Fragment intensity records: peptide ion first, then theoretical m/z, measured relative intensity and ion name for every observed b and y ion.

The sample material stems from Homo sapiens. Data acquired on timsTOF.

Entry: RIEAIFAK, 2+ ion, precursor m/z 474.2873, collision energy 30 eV
ion 365.218: 36.7 (y3)
ion 399.235: 28.1 (b3)
ion 470.272: 65.8 (b4)
ion 478.302: 15.3 (y4)
ion 583.356: 51.0 (b5)
ion 730.425: 100.0 (b6)
ion 791.466: 28.6 (y7)
ion 801.462: 70.9 (b7)

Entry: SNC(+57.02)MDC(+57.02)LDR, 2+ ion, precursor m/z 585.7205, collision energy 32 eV
ion 290.146: 27.8 (y2)
ion 362.113: 55.5 (b3)
ion 403.230: 52.3 (y3)
ion 563.261: 59.7 (y4)
ion 608.180: 31.4 (b5)
ion 678.288: 90.0 (y5)
ion 809.328: 100.0 (y6)
ion 969.359: 32.5 (y7)
ion 1083.402: 34.0 (y8)

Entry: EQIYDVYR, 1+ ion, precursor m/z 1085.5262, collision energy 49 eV
ion 371.193: 65.3 (b3)
ion 437.251: 28.1 (y3)
ion 534.256: 65.3 (b4)
ion 552.278: 100.0 (y4)
ion 911.415: 59.5 (b7)
ion 956.484: 24.8 (y7)

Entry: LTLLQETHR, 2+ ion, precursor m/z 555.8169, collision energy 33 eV
ion 312.178: 35.7 (y2)
ion 328.223: 24.1 (b3)
ion 413.226: 47.2 (y3)
ion 542.268: 69.9 (y4)
ion 670.327: 58.3 (y5)
ion 783.411: 100.0 (y6)
ion 896.495: 62.3 (y7)
ion 997.543: 40.7 (y8)

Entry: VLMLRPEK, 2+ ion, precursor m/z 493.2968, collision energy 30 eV
ion 344.200: 34.8 (b3)
ion 373.208: 22.2 (y3)
ion 529.309: 27.4 (y4)
ion 613.385: 4.8 (b5)
ion 642.393: 12.6 (y5)
ion 773.434: 100.0 (y6)
ion 839.481: 4.8 (b7)
ion 886.518: 51.5 (y7)

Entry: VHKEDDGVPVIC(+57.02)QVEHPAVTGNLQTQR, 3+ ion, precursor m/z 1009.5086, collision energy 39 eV
ion 538.772: 100.0 (b10^2)
ion 609.299: 67.7 (b5)
ion 725.873: 83.9 (y13^2)
ion 880.416: 66.7 (b8)
ion 917.480: 29.0 (y8)
ion 1005.989: 69.9 (b18^2)
ion 1016.548: 98.9 (y9)
ion 1184.638: 57.0 (y11)

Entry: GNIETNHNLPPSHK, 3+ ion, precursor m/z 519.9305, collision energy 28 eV
ion 284.172: 46.0 (y2)
ion 285.156: 56.9 (b3)
ion 465.251: 51.2 (y8^2)
ion 468.257: 23.0 (y4)
ion 522.273: 40.8 (y9^2)
ion 565.309: 50.6 (y5)
ion 637.318: 100.0 (y11^2)
ion 637.810: 34.5 (b12^2)
ion 693.860: 51.7 (y12^2)
ion 929.495: 20.7 (y8)
ion 1043.538: 27.0 (y9)

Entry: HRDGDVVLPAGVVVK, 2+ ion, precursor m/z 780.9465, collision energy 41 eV
ion 246.181: 58.9 (y2)
ion 345.250: 85.1 (y3)
ion 572.377: 37.4 (y6)
ion 581.243: 89.7 (b5)
ion 669.429: 56.1 (y7)
ion 680.311: 100.0 (b6)
ion 779.379: 37.4 (b7)
ion 782.513: 54.2 (y8)
ion 892.464: 24.3 (b8)
ion 980.650: 45.8 (y10)
ion 1060.553: 43.0 (b10)
ion 1117.575: 48.6 (b11)

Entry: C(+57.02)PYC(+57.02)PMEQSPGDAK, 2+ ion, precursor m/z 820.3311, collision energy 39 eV
ion 421.154: 100.0 (b3)
ion 574.283: 84.0 (y6)
ion 581.185: 45.8 (b4)
ion 678.237: 64.9 (b5)
ion 702.342: 46.8 (y7)
ion 831.384: 96.8 (y8)
ion 1059.478: 38.3 (y10)
ion 1219.508: 11.7 (y11)